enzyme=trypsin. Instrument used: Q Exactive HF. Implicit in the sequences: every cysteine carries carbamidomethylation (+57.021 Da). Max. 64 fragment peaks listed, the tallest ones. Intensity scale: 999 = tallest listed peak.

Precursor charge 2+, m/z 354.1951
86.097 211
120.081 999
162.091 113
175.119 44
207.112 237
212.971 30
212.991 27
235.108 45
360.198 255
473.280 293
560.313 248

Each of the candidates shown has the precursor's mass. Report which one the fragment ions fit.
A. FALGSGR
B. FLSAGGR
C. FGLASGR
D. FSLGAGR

D, namely FSLGAGR. In terms of matched b and y ions, the counts are 2 for A, 3 for B, 2 for C and 5 for D.

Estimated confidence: 99%
Fragment matches:
imm(L/I)	86.097
imm(F)	120.081
y1	175.119
a2	207.112
b2	235.108
y4	360.198
y5	473.280
y6	560.313